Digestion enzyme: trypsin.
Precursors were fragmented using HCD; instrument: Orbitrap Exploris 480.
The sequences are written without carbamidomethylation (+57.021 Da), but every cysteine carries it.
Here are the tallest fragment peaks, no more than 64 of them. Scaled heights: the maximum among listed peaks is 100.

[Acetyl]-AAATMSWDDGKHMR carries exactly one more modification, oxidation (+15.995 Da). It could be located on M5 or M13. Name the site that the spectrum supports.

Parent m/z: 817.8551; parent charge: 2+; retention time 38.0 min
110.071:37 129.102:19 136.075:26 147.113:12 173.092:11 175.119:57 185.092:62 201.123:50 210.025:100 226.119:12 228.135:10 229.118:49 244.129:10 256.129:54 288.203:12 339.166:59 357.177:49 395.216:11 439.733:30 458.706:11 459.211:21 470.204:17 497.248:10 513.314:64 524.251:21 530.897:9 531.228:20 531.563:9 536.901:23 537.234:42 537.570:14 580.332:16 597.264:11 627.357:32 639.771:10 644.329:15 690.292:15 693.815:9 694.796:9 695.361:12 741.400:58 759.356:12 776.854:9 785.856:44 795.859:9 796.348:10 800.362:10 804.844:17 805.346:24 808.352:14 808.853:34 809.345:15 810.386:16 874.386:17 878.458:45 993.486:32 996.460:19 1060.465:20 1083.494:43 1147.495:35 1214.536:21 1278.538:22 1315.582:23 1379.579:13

Position of the modification: M13. Written out: [Acetyl]-AAATMSWDDGKHM[Oxidation]R. The site that agrees with y3 at 459.211, y8 at 1060.465 and y9 at 1147.495 is M13 and not M5.

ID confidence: 0.99
Marked peaks: 175.119 y1 | 459.211 y3 | 644.329 y5 | 759.356 y6 | 874.386 y7 | 1060.465 y8 | 1147.495 y9 | 1278.538 y10 | 639.771 y10++ | 1379.579 y11 | 690.292 y11++ | 185.092 b2 | 256.129 b3 | 357.177 b4 | 395.216 y3-CH4SO | 580.332 y5-CH4SO | 695.361 y6-CH4SO | 810.386 y7-CH4SO | 996.460 y8-CH4SO | 1083.494 y9-CH4SO | 1214.536 y10-CH4SO | 1315.582 y11-CH4SO | 339.166 b4-H2O | 470.204 b5-H2O | 228.135 a3 | 785.856 parent-CH4SO++ | 808.853 parent-H2O++ | 809.345 parent-NH3++ | 226.119 int(AAT-H2O) | 244.129 int(AAT) | 110.071 Imm-H